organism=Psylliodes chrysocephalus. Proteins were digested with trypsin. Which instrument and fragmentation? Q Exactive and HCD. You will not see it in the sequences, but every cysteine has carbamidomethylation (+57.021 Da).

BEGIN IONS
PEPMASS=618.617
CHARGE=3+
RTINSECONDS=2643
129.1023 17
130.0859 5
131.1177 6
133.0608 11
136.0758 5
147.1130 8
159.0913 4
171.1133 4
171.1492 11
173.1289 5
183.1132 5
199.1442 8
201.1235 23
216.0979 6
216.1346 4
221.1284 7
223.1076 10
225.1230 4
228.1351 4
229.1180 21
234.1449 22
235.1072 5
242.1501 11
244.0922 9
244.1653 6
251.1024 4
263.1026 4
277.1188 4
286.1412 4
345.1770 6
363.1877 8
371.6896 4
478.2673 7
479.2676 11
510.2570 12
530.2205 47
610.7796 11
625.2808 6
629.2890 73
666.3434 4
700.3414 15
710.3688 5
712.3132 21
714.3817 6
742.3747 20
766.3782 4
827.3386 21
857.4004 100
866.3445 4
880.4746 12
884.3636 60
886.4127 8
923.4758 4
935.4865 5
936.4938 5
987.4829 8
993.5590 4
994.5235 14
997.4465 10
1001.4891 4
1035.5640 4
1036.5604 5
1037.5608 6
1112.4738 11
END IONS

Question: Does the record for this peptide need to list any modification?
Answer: None to report.

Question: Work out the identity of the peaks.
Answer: 147.1130 -> y1, 234.1449 -> y2, 363.1877 -> y3, 510.2570 -> y4, 625.2808 -> y5, 712.3132 -> y6, 827.3386 -> y7, 884.3636 -> y8, 997.4465 -> y9, 1112.4738 -> y10, 530.2205 -> b4, 629.2890 -> b5, 742.3747 -> b6, 371.6896 -> b6^2, 857.4004 -> b7, 129.1023 -> y1-18, 130.0859 -> y1-17, 216.1346 -> y2-18, 345.1770 -> y3-18, 866.3445 -> y8-18, 714.3817 -> a6, 171.1133 -> internal LG, 201.1235 -> internal LD-28, 229.1180 -> internal LD, 235.1072 -> internal DF-28, 263.1026 -> internal DF, 277.1188 -> internal FE, 286.1412 -> internal DLG

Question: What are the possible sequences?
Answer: REEDVLDLGDSDFESK [99%]

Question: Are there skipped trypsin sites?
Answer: 1 found, after R1.

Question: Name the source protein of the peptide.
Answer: Protein disulfide-isomerase (PSYICH_LOCUS4166, A0A9P0CMB4), residues 19 to 34.